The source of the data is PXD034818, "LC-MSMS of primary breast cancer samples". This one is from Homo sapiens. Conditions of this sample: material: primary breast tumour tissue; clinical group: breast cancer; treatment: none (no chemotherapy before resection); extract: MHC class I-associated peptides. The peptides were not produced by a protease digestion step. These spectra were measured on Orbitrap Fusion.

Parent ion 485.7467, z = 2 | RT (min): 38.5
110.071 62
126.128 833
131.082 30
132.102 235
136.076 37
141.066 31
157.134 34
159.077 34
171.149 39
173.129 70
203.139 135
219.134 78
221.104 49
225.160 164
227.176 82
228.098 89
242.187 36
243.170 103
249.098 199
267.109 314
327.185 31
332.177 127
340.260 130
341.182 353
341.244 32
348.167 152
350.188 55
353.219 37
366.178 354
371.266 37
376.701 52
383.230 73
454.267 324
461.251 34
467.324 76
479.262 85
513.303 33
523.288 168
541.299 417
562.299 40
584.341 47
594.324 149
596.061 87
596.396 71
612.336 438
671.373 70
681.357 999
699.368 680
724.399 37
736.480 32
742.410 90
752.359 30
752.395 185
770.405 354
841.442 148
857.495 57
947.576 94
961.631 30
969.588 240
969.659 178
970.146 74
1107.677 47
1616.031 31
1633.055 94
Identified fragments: 132.102 is y1 +I, 219.134 is y2 +S, 841.442 is y8, 267.109 is b2 +EH, 366.178 is b3 +V, 479.262 is b4 +L, 752.359 is b7 +TGD, 249.098 is b2-H2O, 348.167 is b3-H2O, 461.251 is b4-H2O, 562.299 is b5-H2O, 110.071 is Imm-H
Leading candidate: EHVLTGDSI (confidence 99%)
Formula: C41H67N11O16
Calculated monoisotopic mass: 969.4767 Da
Intensity explained: 18%
Backbone bonds with an ion: 6 of 8
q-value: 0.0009
From protein: Zinc finger X-chromosomal protein (ZFX, P17010)
Protein positions: 131-139
Order taken from the database: T5-D7